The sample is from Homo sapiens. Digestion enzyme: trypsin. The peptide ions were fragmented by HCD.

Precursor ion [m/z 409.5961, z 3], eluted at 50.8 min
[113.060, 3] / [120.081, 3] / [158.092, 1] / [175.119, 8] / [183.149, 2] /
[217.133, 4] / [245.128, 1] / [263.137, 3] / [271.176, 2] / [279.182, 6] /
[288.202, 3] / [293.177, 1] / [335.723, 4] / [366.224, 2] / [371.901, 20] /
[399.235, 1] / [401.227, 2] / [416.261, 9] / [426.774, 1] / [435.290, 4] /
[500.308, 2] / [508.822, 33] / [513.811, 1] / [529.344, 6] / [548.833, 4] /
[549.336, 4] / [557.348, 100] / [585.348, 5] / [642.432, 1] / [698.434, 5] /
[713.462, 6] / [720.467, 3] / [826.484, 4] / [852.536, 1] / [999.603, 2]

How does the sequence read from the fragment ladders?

With a charge of 3+, the precursor at m/z 409.5961 amounts to 1225.766 Da as a neutral molecule.

From the C-terminus, the y series, with water plus one proton (19.018) as its origin:
y1 175.119: +156.101 = R
y2 288.202: +113.083 = L/I
y3 416.261: +128.059 = Q
y4 529.344: +113.083 = L/I
y5 642.432: +113.088 = L/I
y6 713.462: +71.030 = A
Beyond the last y ion, up to the whole peptide (MH+): 513.31 = a stretch that the mass alone does not identify

Reading from the N-terminal end, the b series starts at a proton (1.007):
b(n) 585.348: +584.341 = a stretch that the mass alone does not identify
b(n) 698.434: +113.086 = L/I

That gives {513.31}ALLQLR; these steps do not settle the rest. L is written for L/I.

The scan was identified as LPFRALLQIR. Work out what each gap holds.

The gap of 513.31 is LPFR, calculated 513.306.
Total: 1225.766 Da calculated, 1225.766 Da from the precursor.

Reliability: very high
Annotated peaks: 120.08: imm F; 158.09: y1-NH3; 175.12: y1; 183.15: a2; 217.13: internal PF-CO; 245.13: internal PF; 271.18: y2-NH3; 288.20: y2; 293.18: b5^2; 371.90: y9^3; 399.24: y3-NH3; 401.23: internal PFR; 416.26: y3; 426.77: y7-NH3^2; 435.29: y7^2; 500.31: y8-NH3^2; 508.82: y8^2; 529.34: y4; 548.83: y9-NH3^2; 549.34: y9-NH3^2+i; 557.35: y9^2; 585.35: b5; 642.43: y5; 698.43: b6; 713.46: y6; 852.54: y7-NH3; 999.60: y8-NH3